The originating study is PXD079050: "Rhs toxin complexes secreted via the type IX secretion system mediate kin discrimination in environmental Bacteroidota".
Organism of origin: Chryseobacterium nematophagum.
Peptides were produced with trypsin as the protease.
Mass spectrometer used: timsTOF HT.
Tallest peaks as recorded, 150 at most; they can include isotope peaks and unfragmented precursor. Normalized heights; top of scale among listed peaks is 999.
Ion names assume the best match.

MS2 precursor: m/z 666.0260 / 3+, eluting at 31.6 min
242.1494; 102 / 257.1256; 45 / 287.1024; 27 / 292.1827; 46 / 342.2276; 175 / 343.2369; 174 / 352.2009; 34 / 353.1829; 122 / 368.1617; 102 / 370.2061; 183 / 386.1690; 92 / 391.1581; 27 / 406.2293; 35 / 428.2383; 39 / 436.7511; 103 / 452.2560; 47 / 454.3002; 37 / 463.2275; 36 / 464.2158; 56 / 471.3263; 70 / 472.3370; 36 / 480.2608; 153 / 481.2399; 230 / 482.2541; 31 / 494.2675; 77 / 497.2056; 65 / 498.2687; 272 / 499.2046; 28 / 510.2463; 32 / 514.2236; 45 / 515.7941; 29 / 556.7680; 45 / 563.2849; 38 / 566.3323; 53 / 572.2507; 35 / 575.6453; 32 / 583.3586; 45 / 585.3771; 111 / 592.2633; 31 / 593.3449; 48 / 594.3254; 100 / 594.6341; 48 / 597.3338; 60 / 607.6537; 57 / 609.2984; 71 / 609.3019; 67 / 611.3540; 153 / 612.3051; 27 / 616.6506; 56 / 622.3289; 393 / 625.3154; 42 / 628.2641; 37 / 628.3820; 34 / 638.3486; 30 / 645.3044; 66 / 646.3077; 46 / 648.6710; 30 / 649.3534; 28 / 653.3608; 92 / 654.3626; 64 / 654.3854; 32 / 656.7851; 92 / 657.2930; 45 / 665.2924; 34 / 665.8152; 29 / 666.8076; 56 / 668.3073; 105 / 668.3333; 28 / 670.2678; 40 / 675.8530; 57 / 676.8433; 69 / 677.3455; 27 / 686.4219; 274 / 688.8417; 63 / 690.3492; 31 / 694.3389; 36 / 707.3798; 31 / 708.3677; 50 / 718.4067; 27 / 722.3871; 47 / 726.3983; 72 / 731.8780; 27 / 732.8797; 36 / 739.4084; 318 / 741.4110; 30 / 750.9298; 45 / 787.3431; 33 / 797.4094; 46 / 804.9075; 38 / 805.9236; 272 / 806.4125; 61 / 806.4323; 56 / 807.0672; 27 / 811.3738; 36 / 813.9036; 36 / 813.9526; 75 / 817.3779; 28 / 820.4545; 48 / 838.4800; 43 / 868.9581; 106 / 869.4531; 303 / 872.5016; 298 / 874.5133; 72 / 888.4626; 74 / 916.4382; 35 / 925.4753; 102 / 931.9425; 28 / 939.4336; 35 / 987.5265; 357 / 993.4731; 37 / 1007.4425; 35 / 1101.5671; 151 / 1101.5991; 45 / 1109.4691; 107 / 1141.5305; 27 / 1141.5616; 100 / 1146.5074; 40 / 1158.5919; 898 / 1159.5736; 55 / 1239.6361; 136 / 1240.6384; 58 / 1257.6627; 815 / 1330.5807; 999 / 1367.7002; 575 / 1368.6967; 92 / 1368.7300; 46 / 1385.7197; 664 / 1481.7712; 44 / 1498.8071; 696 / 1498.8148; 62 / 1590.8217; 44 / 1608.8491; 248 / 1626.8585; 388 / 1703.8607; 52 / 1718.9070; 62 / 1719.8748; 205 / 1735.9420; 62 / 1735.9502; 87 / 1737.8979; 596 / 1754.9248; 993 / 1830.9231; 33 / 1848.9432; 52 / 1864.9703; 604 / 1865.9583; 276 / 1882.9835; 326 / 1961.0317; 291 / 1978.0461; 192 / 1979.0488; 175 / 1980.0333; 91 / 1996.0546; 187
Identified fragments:
343.2369  y3 +PVK
471.3263  y4 +K
585.3771  y5 +N
686.4219  y6 +T
872.5016  y7 +W
436.7511  y7(2+)
987.5265  y8 +D
494.2675  y8(2+)
1101.5671  y9 +N
1158.5919  y10 +G
1257.6627  y11 +V
1385.7197  y12 +Q
1498.8071  y13 +I
1626.8585  y14 +Q
1754.9248  y15 +Q
1882.9835  y16 +Q
242.1494  b2 +LQ
370.2061  b3 +Q
498.2687  b4 +Q
611.3540  b5 +I
739.4084  b6 +Q
838.4800  b7 +V
925.4753  b16(2+)
454.3002  y4-NH3
428.2383  y7-NH3(2+)
1141.5616  y10-NH3
1239.6361  y11-H2O
1367.7002  y12-H2O
1481.7712  y13-NH3
1608.8491  y14-H2O
1737.8979  y15-NH3
868.9581  y15-H2O(2+)
869.4531  y15-NH3(2+)
1864.9703  y16-H2O
352.2009  b3-H2O
353.1829  b3-NH3
480.2608  b4-H2O
481.2399  b4-NH3
593.3449  b5-H2O
594.3254  b5-NH3
722.3871  b6-NH3
583.3586  a5
1996.0546  precursor
257.1256  int QQ
386.1690  int VGND
1240.6384  y11-H2O isotope
1368.6967  y12-H2O isotope
1865.9583  y16-H2O isotope
Peptide candidates: {"LQQQIQVGNDWTNKPVK": "50%", "IQQQIQVGNDWTNKPVK": "50%"}
I/L variants: identical fragment masses.